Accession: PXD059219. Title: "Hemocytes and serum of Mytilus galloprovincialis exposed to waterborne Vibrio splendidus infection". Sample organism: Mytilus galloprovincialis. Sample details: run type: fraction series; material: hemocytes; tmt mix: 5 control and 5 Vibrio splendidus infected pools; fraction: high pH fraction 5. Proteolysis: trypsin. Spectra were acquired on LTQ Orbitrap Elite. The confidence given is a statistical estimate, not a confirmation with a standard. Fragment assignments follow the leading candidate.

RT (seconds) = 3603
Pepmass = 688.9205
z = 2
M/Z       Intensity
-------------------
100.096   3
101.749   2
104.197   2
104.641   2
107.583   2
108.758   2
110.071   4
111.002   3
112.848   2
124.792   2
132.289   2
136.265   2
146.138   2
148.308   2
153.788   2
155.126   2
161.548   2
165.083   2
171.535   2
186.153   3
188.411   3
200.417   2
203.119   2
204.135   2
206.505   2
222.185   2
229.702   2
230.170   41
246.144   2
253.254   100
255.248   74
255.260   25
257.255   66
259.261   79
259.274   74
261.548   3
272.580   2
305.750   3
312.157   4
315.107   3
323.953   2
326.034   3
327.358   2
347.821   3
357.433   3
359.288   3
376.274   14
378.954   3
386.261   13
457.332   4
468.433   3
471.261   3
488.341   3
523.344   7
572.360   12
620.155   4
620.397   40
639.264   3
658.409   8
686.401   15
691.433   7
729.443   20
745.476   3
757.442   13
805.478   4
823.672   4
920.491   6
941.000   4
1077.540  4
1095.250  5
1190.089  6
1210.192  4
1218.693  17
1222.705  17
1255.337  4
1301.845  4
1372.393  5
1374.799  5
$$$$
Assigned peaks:
230.170	whole tag
376.274	y1
457.332	b2
523.344	y2
572.360	b3
620.397	y3
658.409	a4
686.401	b4
691.433	y4
729.443	a5
757.442	b5
805.478	y5
Suggested sequence: VK[TMT6plex]DNAPFK[TMT6plex]
Chance of being right: 90%
PTMs: a TMT 6/10/11-plex tag on K2 and a TMT 6/10/11-plex tag on K8
Theoretical neutral mass: 1375.8229 Da
Mass error: +2.6 ppm
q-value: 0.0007
Protein match: Calponin-homology (CH) domain-containing protein (MGAL_10B092334B, A0A8B6CEG0)
Residues: 351-358
Organism: Mytilus galloprovincialis
Precursor neutral mass: 1375.826 Da